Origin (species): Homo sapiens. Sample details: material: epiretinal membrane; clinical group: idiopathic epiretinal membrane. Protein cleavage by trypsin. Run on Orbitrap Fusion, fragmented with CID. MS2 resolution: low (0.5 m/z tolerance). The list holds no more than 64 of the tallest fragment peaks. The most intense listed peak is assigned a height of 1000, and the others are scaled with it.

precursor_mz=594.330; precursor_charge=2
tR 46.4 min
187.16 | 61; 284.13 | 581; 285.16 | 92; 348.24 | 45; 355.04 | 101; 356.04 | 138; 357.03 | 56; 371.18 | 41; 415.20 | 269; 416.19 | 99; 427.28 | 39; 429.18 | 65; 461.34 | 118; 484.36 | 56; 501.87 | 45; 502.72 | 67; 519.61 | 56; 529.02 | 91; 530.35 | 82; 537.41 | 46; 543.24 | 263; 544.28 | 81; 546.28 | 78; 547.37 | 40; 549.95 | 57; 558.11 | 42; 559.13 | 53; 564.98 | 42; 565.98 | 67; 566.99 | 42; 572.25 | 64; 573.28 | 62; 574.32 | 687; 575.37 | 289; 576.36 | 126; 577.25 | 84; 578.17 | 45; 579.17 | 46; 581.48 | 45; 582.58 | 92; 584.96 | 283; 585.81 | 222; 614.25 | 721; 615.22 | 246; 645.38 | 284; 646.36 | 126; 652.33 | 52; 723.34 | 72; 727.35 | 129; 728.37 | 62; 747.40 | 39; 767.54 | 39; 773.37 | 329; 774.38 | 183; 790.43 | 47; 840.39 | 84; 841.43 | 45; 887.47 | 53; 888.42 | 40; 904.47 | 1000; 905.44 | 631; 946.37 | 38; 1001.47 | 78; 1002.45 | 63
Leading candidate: LAYLLAQMPPA
How sure: firm
Alternatives: none found
Intensity explained: 70% | Bond coverage: 7 of 10 | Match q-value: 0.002 | Protein's organism: Homo sapiens | Measured neutral mass: 1186.645 Da | Cleavage: one end was not made by the enzyme | Order not shown by the fragments: L1-Y3, P10-A11
Matched peaks: 187.16 y2 | 284.13 y3 | 348.24 b3 | 415.20 y4 | 416.19 y4 M+1 | 461.34 b4 | 543.24 y5 | 544.28 y5 M+1 | 574.32 b5 | 575.37 b5 M+1 | 614.25 y6 | 615.22 y6 M+1 | 645.38 b6 | 646.36 b6 M+1 | 727.35 y7 | 728.37 y7 M+1 | 773.37 b7 | 774.38 b7 M+1 | 840.39 y8 | 841.43 y8 M+1 | 887.47 b8-NH3 | 904.47 b8 | 905.44 b8 M+1 | 1001.47 b9 | 1002.45 b9 M+1